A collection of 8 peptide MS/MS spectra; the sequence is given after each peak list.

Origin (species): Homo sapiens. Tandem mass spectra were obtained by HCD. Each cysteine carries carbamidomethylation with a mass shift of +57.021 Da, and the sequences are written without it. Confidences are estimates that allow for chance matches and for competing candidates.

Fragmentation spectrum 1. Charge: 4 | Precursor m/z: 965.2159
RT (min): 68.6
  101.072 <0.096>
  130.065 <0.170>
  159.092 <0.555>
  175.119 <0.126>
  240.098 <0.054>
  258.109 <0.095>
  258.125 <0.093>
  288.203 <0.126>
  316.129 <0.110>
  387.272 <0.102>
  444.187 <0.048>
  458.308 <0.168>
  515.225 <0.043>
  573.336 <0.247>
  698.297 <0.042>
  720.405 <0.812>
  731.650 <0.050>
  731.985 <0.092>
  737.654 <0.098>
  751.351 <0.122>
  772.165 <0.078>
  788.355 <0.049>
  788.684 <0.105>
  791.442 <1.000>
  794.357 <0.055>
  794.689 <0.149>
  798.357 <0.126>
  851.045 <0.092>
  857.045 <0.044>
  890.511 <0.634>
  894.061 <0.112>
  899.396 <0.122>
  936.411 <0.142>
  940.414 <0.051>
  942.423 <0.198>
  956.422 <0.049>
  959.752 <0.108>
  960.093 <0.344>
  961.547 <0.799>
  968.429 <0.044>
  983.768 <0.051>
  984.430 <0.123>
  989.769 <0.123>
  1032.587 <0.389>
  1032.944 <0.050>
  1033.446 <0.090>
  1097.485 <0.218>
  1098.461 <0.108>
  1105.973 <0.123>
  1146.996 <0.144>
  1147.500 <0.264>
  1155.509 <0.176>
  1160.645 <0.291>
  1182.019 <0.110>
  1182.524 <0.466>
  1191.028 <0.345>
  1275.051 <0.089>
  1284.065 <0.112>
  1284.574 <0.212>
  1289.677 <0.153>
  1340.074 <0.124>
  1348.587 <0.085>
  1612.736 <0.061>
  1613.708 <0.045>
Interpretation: (+42.01)-SSEKTPKADQDGRGDPGEGEEVAWEQAAVAFDAVLR
How sure: 90%
Mass error: +5.3 ppm; Source protein: Jerky protein homolog (JRK, O75564); Location: 464-499; Organism: Homo sapiens; Neutral mass: 3856.834 Da; Order not shown by the fragments: S1-W24
Interpreted peaks:
- y1 +R, 175.119
- y2 +L, 288.203
- y3 +V, 387.272
- y4 +A, 458.308
- y5 +D, 573.336
- y6 +F, 720.405
- y7 +A, 791.442
- y8 +V, 890.511
- y9 +A, 961.547
- y10 +A, 1032.587
- y11 +Q, 1160.645
- y12 +E, 1289.677
- b21-NH3++, 1098.461
- int. EQ-H2O, 240.098
- int. EQ, 258.109
- int. AW, 258.125
- int. WE, 316.129
- int. WEQ, 444.187
- int. AWEQ, 515.225
- Imm-Q, 101.072
- Imm-W, 159.092

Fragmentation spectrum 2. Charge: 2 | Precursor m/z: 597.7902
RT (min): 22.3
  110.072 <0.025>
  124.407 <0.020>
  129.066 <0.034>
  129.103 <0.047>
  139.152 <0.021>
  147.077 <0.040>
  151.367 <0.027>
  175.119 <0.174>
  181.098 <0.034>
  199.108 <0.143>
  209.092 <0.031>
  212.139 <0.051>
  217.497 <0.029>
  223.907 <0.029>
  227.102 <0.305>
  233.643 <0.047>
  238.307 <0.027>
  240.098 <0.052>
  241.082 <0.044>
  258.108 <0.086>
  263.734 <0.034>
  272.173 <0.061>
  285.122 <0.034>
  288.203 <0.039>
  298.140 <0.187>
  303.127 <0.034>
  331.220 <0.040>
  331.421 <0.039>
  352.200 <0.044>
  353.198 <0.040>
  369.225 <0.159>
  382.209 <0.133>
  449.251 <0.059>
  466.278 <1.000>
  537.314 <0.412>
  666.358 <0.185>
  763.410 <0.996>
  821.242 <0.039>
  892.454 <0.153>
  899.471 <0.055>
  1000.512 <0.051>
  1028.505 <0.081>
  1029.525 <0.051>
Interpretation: SSQEPEAPPPR
How sure: 99%
Mass error: -1.5 ppm; Source protein: Melanoma-associated antigen D2 (MAGED2, Q9UNF1); Location: 264-274; Organism: Homo sapiens; Neutral mass: 1193.566 Da; Order not shown by the fragments: S1-Q3
Interpreted peaks:
- y1 +R, 175.119
- y2 +P, 272.173
- y3 +P, 369.225
- y4 +P, 466.278
- y5 +A, 537.314
- y6 +E, 666.358
- y7 +P, 763.410
- y7++, 382.209
- y8 +E, 892.454
- b3 +SSQ, 303.127
- y3-NH3, 352.200
- y4-NH3, 449.251
- b3-H2O, 285.122
- a2, 147.077
- int. EP-CO, 199.108
- int. EP-H2O, 209.092
- int. EP, 227.102
- int. QE-H2O, 240.098
- int. QE, 258.108
- int. PEA, 298.140

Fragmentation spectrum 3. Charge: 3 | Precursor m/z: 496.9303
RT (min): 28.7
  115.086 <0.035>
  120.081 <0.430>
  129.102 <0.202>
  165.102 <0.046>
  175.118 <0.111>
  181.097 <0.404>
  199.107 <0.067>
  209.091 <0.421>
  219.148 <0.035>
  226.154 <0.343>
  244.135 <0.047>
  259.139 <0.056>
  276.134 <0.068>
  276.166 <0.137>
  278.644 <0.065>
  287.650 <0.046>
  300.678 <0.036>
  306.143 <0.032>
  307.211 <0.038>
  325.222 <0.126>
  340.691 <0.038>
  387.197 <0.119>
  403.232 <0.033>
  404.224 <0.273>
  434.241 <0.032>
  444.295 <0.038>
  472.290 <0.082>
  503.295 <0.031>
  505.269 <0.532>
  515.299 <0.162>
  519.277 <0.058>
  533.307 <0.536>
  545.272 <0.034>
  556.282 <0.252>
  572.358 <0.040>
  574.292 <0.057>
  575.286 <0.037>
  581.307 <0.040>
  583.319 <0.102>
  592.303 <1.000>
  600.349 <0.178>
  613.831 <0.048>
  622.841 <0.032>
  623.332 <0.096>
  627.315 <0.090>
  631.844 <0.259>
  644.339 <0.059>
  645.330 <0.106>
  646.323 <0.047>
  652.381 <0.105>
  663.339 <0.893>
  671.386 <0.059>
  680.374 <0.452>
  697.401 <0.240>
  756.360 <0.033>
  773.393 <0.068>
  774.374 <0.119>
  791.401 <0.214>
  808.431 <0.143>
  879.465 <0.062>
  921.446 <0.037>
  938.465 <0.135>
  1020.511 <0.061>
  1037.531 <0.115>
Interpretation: EPPKVFQASTQTR
How sure: 99%
Mass error: -2.8 ppm; Source protein: Myeloid leukemia factor 1 (MLF1, P58340); Location: 119-131; Organism: Homo sapiens; Neutral mass: 1487.769 Da; Order not shown by the fragments: none
Interpreted peaks:
- y1 +R, 175.118
- y2 +T, 276.166
- y3 +Q, 404.224
- y4 +T, 505.269
- y5 +S, 592.303
- y6 +A, 663.339
- y7 +Q, 791.401
- y8 +F, 938.465
- y9 +V, 1037.531
- y10++ +K, 583.319
- y11++ +P, 631.844
- y12++ +P, 680.374
- y2-NH3, 259.139
- y3-NH3, 387.197
- y4-H2O++, 244.135
- y5-H2O, 574.292
- y5-H2O++, 287.650
- y6-H2O, 645.330
- y7-H2O, 773.393
- y7-NH3, 774.374
- y8-NH3, 921.446
- y9-NH3, 1020.511
- y11-H2O++, 622.841
- y11-NH3++, 623.332
- b2-H2O, 209.091
- b3-H2O, 306.143
- b4-H2O, 434.241
- b5-H2O, 533.307
- b6-H2O++, 340.691
- b7-H2O, 808.431
- b8-H2O, 879.465
- a2, 199.107
- int. PK, 226.154
- int. FQ, 276.134
- int. PKV, 325.222
- int. PKVF, 472.290
- int. KVFQ, 503.295
- int. PKVFQ, 600.349
- int. PKVFQA, 671.386
- int. PPKVFQ, 697.401
- Imm-F, 120.081

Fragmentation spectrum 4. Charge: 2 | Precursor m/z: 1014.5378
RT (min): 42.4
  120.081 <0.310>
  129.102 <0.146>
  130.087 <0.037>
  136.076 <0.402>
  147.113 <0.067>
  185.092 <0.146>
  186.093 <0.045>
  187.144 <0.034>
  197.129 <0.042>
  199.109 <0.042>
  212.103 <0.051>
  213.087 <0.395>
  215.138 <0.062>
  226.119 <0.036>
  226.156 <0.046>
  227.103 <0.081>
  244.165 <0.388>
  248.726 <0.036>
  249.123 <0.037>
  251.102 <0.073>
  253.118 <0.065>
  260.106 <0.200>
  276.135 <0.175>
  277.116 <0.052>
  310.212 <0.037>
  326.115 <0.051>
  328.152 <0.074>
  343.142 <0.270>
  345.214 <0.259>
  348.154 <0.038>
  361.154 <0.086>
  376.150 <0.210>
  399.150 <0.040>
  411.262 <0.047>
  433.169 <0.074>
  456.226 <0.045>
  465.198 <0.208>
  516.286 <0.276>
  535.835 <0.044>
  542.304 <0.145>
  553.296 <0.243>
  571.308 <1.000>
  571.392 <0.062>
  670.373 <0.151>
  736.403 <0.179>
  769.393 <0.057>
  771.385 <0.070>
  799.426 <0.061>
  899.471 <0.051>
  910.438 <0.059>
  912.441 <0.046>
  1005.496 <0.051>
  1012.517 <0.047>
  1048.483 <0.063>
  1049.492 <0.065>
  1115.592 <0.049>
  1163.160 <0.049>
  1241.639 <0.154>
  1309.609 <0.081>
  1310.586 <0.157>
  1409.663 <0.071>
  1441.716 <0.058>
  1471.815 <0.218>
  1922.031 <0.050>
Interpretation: MQTLLTVTQNVEVPETPK
How sure: 99%
Mass error: +0.1 ppm; Source protein: Melanoma-associated antigen D2 (MAGED2, Q9UNF1); Location: 27-44; Organism: Homo sapiens; Neutral mass: 2027.061 Da; Order not shown by the fragments: M1-Q2, L4-V7, T8-V11, P14-E15
Interpreted peaks:
- y1 +K, 147.113
- y2 +P, 244.165
- y3 +T, 345.214
- y5 +PE, 571.308
- y6 +V, 670.373
- y7 +E, 799.426
- y11, 1241.639
- b2 +MQ, 260.106
- b3 +T, 361.154
- y1-H2O, 129.102
- y1-NH3, 130.087
- y2-H2O, 226.156
- y5-H2O, 553.296
- b3-H2O, 343.142
- b4-H2O, 456.226
- int. PET, 328.152

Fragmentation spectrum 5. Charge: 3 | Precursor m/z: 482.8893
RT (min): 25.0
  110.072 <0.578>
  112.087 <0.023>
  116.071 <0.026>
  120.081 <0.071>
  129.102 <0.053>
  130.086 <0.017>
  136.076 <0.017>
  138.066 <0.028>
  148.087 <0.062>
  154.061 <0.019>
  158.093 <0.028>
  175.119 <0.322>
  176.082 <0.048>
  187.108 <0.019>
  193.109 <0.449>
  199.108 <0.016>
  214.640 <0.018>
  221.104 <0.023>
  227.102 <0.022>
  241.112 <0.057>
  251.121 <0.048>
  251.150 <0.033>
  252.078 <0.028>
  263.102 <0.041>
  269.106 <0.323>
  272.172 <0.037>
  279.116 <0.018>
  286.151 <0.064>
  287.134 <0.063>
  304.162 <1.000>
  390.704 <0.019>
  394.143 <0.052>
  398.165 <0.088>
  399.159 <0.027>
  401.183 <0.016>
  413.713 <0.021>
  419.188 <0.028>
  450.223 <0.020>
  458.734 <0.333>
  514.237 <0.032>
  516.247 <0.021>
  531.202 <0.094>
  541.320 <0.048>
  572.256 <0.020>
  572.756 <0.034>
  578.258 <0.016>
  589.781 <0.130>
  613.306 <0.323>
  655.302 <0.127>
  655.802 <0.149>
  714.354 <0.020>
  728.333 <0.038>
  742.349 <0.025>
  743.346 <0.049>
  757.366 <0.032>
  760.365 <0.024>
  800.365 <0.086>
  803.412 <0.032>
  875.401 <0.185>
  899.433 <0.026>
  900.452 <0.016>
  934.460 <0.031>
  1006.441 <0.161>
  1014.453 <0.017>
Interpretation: HMFDVGGQRDER
How sure: 99%
Mass error: -0.6 ppm; Neutral mass: 1445.646 Da; Order not shown by the fragments: V5-G6, G7-R9
Interpreted peaks:
- y1 +R, 175.119
- y2 +E, 304.162
- y3 +D, 419.188
- y6 +GQR, 760.365
- y8++ +VG, 458.734
- y9++ +D, 516.247
- y10++ +F, 589.781
- y11++ +M, 655.302
- b2 +HM, 269.106
- b4 +FD, 531.202
- b10++, 572.256
- y1-NH3, 158.093
- y2-H2O, 286.151
- y2-NH3, 287.134
- y6-NH3, 743.346
- y7-NH3, 800.365
- y8-NH3, 899.433
- y8-NH3++, 450.223
- y9-NH3, 1014.453
- b3-H2O, 398.165
- a2, 241.112
- int. MF-CO, 251.121
- int. FD, 263.102
- int. MF, 279.116
- int. MFD, 394.143
- Imm-H, 110.072
- Imm-R-NH3, 112.087
- Imm-F, 120.081
- y11++ iso1, 655.802

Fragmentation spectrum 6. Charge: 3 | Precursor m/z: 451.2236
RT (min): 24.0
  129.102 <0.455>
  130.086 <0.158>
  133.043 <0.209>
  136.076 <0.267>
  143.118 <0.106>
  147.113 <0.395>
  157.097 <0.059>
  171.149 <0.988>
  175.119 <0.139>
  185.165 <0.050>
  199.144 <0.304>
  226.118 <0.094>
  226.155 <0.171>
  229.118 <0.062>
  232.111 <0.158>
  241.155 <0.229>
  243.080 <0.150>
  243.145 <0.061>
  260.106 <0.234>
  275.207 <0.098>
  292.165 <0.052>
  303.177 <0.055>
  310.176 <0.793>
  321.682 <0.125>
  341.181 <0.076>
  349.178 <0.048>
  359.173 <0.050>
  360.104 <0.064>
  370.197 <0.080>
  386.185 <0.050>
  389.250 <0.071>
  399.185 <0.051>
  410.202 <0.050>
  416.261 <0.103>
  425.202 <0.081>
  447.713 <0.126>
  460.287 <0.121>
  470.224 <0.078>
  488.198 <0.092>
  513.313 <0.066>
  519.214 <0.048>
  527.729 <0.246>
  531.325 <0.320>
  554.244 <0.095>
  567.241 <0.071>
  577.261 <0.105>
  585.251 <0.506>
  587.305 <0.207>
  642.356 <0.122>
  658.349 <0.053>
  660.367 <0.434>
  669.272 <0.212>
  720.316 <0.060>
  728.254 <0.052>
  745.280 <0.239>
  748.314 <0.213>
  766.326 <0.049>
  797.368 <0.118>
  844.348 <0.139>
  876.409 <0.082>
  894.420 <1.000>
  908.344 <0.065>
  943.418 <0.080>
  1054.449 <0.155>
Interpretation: VVVCPKDEDYK
How sure: 99%
Mass error: +0.0 ppm; Source protein: Heterogeneous nuclear ribonucleoprotein U (HNRNPU, Q00839); Location: 604-614; Organism: Homo sapiens; Neutral mass: 1350.649 Da; Order not shown by the fragments: none
Interpreted peaks:
- y1 +K, 147.113
- y2 +Y, 310.176
- y3 +D, 425.202
- y4 +E, 554.244
- y5 +D, 669.272
- y6 +K, 797.368
- y6++, 399.185
- y7 +P, 894.420
- y7++, 447.713
- y8 +C, 1054.449
- y8++, 527.729
- y9++ +V, 577.261
- b2 +VV, 199.144
- y1-H2O, 129.102
- y1-NH3, 130.086
- y2-H2O, 292.165
- y7-H2O, 876.409
- y8-NH3++, 519.214
- a2, 171.149
- int. PK, 226.155
- int. VC-CO, 232.111
- int. VC, 260.106
- int. PKD, 341.181
- int. VVC, 359.173
- int. DED, 360.104
- int. CPK, 386.185
- int. PKDE, 470.224
- int. KDED, 488.198
- int. PKDED, 585.251
- int. PKDEDY, 748.314
- Imm-C(cam), 133.043
- Imm-Y, 136.076

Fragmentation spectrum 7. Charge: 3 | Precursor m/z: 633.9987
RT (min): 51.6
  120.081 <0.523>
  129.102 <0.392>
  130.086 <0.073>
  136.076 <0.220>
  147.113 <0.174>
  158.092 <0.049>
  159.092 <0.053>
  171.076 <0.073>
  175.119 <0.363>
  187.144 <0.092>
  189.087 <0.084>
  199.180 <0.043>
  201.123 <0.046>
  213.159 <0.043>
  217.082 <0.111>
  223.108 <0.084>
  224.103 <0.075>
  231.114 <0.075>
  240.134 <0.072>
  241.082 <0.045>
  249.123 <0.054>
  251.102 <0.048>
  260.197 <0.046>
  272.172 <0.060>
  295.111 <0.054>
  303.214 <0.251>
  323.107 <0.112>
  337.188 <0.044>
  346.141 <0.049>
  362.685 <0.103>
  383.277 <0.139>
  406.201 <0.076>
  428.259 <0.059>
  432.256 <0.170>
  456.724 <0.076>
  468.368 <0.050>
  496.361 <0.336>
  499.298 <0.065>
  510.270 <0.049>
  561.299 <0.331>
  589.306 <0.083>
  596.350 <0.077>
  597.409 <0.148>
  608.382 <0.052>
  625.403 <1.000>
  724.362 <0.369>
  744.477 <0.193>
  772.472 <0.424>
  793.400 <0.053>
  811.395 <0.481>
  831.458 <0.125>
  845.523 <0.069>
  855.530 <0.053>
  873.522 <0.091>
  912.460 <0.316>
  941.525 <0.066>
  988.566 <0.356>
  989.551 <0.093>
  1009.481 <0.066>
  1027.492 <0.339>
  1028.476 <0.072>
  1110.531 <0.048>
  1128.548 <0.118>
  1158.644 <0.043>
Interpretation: RLLLEFTDTSYEEKR
How sure: 99%
Mass error: +0.3 ppm; Source protein: Glutathione S-transferase Mu 3 (GSTM3, P21266); Location: 22-36; Organism: Homo sapiens; Neutral mass: 1898.974 Da; Order not shown by the fragments: R1-L3
Interpreted peaks:
- y1 +R, 175.119
- y2 +K, 303.214
- y3 +E, 432.256
- y4 +E, 561.299
- y5 +Y, 724.362
- y5++, 362.685
- y6 +S, 811.395
- y6++, 406.201
- y7++ +T, 456.724
- b3 +RLL, 383.277
- b4 +L, 496.361
- b5 +E, 625.403
- b6 +F, 772.472
- b7 +T, 873.522
- y1-NH3, 158.092
- b5-NH3, 608.382
- b7-H2O++, 428.259
- a4, 468.368
- a5, 597.409
- a6, 744.477
- a7, 845.523
- int. TS-H2O, 171.076
- int. TS, 189.087
- int. TD, 217.082
- int. SY-CO, 223.108
- int. FT-H2O, 231.114
- int. FT, 249.123
- int. SY, 251.102
- Imm-F, 120.081
- Imm-Y, 136.076

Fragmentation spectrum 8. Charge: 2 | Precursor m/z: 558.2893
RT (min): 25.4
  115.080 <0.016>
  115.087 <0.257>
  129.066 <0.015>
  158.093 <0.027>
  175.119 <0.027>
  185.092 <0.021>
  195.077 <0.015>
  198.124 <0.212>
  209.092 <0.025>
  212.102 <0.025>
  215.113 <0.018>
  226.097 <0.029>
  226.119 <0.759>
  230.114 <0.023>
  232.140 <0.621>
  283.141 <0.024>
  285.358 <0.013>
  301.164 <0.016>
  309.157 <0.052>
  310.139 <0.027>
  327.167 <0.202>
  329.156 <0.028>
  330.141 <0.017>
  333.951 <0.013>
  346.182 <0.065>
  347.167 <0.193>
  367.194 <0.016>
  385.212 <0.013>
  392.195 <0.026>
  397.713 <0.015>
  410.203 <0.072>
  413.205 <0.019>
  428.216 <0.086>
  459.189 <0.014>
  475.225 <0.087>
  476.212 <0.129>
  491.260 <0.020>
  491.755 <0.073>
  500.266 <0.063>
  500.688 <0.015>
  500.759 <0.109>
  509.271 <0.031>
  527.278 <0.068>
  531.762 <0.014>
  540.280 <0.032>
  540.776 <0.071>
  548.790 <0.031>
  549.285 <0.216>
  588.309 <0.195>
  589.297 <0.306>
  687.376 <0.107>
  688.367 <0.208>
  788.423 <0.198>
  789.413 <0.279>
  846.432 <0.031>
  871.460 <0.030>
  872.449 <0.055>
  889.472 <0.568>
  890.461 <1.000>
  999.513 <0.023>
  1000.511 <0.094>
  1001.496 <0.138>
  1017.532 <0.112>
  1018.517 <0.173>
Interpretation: PQTTVIEN(+0.98)GR
How sure: 99%
Mass error: +2.0 ppm; Source protein: Zona pellucida-like domain-containing protein 1 (ZPLD1, Q8TCW7); Location: 259-268; Organism: Homo sapiens; Neutral mass: 1114.564 Da; Order not shown by the fragments: none
Interpreted peaks:
- y1 +R, 175.119
- y2 +G, 232.140
- y3 +N(+0.98), 347.167
- y4 +E, 476.212
- y5 +I, 589.297
- y6 +V, 688.367
- y7 +T, 789.413
- y8 +T, 890.461
- y9 +Q, 1018.517
- b2 +PQ, 226.119
- b3 +T, 327.167
- b4 +T, 428.216
- b5 +V, 527.278
- y1-NH3, 158.093
- y2-NH3, 215.113
- y3-H2O, 329.156
- y3-NH3, 330.141
- y4-NH3, 459.189
- y8-H2O, 872.449
- y9-H2O, 1000.511
- y9-NH3, 1001.496
- y9-H2O++, 500.759
- b2-NH3, 209.092
- b3-H2O, 309.157
- b3-NH3, 310.139
- b4-H2O, 410.203
- b5-H2O, 509.271
- a2, 198.124
- p-H2O++, 549.285
- int. QT-H2O, 212.102
- int. QT, 230.114